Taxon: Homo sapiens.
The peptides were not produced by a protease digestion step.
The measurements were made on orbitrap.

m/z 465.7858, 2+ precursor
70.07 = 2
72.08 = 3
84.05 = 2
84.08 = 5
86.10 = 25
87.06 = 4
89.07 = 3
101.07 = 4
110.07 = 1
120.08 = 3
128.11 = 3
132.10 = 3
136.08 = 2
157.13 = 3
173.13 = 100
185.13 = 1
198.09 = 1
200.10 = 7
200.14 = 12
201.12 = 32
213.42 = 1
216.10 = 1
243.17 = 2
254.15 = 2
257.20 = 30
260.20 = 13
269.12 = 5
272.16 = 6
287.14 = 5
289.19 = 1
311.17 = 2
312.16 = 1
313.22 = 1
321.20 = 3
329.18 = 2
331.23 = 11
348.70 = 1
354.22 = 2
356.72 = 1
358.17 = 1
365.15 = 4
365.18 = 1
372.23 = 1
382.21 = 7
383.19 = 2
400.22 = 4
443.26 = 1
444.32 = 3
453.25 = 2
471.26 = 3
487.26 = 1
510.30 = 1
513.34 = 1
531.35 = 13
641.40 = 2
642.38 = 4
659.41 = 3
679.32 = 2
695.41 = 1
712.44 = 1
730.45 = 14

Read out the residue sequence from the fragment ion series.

Precursor m/z = 465.7858, charge = 2+, neutral mass = 929.557 Da.

y series (read from the C-terminus; start 19.018, water plus a proton):
y1 132.10: +113.08 = L/I
y2 260.20: +128.10 = K
y3 331.23: +71.03 = A
y4 444.32: +113.09 = L/I
y5 531.35: +87.03 = S
y6 659.41: +128.06 = Q
y7 730.45: +71.04 = A
Step from the last y ion to MH+: 200.11 = a gap, perhaps L/I + S, or T + V

b series, read from the N-terminus, beginning at a proton (1.007):
b2 201.12: +200.11 = a gap, perhaps L/I + S, or T + V
b3 272.16: +71.04 = A
b4 400.22: +128.06 = Q
b5 487.26: +87.04 = S

These singly charged ions give only part of the sequence: {200.11}AQSLAKL. Leu and Ile weigh the same, so both are written L.

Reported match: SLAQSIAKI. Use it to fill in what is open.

200.11 Da is SL, whose residues add up to 200.116.
The peptide's calculated mass is 929.555 Da.

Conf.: 99%
Fragment annotation: 84.05 = immonium Q-NH3, 84.08 = immonium K-NH3, 86.10 = immonium L/I, 101.07 = immonium Q, 132.10 = y1, 157.13 = internal LA-CO, 173.13 = a2, 185.13 = internal LA, 198.09 = internal QS-H2O, 200.10 = internal AQ, 200.14 = internal AK, 201.12 = b2, 216.10 = internal QS, 243.17 = y2-NH3, 254.15 = b3-H2O, 260.20 = y2, 269.12 = internal AQS-H2O, 272.16 = b3, 287.14 = internal AQS, 311.17 = internal QSI-H2O, 313.22 = y3-H2O, 321.20 = y6-H2O^2, 329.18 = internal QSI, 331.23 = y3, 356.72 = y7-H2O^2, 372.23 = a4, 382.21 = b4-H2O, 383.19 = b4-NH3, 400.22 = b4, 444.32 = y4, 487.26 = b5, 513.34 = y5-H2O, 531.35 = y5, 641.40 = y6-H2O, 642.38 = y6-NH3, 659.41 = y6, 712.44 = y7-H2O, 730.45 = y7